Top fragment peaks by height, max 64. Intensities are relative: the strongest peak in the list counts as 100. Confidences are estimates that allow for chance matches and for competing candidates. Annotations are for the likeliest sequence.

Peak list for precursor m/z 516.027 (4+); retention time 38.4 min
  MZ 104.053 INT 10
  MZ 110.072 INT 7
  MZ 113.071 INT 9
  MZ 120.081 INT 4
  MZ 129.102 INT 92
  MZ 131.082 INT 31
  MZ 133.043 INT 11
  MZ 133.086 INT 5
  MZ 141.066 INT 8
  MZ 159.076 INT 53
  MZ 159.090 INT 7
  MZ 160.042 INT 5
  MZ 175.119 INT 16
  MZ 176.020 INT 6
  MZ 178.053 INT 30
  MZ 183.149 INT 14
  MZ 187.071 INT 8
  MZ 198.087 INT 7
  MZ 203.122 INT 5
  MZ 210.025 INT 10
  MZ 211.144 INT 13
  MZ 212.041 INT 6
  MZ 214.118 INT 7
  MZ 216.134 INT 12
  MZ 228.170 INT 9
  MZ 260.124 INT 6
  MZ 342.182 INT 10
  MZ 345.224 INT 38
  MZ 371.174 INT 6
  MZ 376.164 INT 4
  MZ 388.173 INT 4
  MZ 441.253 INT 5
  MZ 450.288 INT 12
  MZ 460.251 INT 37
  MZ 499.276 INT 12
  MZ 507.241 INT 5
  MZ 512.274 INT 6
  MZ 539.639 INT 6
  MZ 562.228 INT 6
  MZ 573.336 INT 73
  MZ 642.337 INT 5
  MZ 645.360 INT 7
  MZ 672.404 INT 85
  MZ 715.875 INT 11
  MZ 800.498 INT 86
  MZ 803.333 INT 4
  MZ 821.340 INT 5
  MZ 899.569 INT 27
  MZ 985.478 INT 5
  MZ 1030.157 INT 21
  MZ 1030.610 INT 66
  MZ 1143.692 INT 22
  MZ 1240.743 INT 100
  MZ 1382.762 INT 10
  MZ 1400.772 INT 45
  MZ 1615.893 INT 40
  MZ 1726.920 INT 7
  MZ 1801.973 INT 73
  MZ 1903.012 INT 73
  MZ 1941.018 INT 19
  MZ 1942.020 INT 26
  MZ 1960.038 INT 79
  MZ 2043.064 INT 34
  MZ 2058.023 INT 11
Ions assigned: 175.119 = y1, 345.224 = y3, 460.251 = y4, 573.336 = y5, 672.404 = y6, 800.498 = y7, 899.569 = y8, 450.288 = y8^2, 1030.610 = y9, 1143.692 = y10, 1240.743 = y11, 1400.772 = y12, 1615.893 = y14, 1801.973 = y16, 1903.012 = y17, 1960.038 = y18, 159.076 = b2, 260.124 = b3, 821.340 = b8, 1382.762 = y12-18, 1726.920 = y15-18, 1942.020 = y18-18, 141.066 = b2-18, 803.333 = b8-18, 507.241 = b10-18^2, 131.082 = a2, 183.149 = internal-PL-28, 187.071 = internal-GE, 211.144 = internal-PL, 216.134 = internal-SK, 228.170 = internal-VK, 342.182 = internal-PLM, 371.174 = internal-C(cam)PL, 376.164 = internal-SKC(cam), 441.253 = internal-PLMV, 104.053 = M immonium, 133.043 = C(cam) immonium
Ranking:
1. TGTGESKC(cam)PLMVKVLDAVR (99%)
Modifications: carbamidomethylation on C8
Molecular formula: C87H153N25O28S2
Explained intensity: 77%
Bonds covered: 15 of 18
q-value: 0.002
Protein: Transthyretin (TTR, P02766)
Location: 23-41
Observed mass: 2060.079 Da
Order taken from the database: G4-E5, S6-K7, A17-V18

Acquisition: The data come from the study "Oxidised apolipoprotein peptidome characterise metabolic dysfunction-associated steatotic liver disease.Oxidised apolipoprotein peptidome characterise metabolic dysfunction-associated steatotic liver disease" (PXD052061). Sample source (organism): Homo sapiens. Recorded for this sample: material: serum. Prep note: protease digestion skipped. Run on Q Exactive.